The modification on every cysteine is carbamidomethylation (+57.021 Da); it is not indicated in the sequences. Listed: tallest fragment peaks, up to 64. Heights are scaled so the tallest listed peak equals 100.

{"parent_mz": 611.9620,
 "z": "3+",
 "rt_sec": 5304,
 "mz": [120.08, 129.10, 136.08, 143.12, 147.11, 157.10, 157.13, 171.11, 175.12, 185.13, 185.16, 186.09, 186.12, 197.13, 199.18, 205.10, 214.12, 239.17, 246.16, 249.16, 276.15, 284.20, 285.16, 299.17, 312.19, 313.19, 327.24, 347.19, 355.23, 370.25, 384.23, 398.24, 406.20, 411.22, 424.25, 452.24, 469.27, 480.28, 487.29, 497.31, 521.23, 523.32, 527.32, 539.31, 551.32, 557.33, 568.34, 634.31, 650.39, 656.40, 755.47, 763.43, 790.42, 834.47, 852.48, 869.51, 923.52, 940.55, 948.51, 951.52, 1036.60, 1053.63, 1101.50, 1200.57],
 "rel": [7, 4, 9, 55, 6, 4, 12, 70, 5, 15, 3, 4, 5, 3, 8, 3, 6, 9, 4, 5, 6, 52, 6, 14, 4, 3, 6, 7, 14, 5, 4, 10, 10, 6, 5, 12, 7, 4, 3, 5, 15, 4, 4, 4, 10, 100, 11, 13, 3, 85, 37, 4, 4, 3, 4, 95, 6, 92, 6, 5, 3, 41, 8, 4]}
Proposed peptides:
* LLWEHSDYGVLDSGSR	90%
Theoretical neutral mass: 1832.8693 Da
Intensity explained: 8%
Cleavages seen: 6 of 15
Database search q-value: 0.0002
Protein match: Transmembrane beta (1-->2) glucan biosynthesis protein (ndvB, Q1MAB2)
Protein's organism: Rhizobium johnstonii
Order not fixed by the main ion series: L1-Y8, S13-S15
Identified fragments:
Imm-Y	136.08
y1	175.12
a2	199.18
y4	406.20
y5	521.23
y6	634.31
y8	790.42
b9	1101.50
b10	1200.57
Looks chimeric with: AVLANVVPLAEK (2+, m/z 612.37): y1 147.11, b2 171.11, y2 276.15, b3 284.20, y3 347.19, b4 355.23, y5 557.33, b6 568.34, y6 656.40, y7 755.47, y8 869.51, y9 940.55, y10 1053.63

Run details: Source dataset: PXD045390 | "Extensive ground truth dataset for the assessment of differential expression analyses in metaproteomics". The digesting enzyme was trypsin. The fragmentation method was HCD, and the measurements were made on Orbitrap Exploris 480.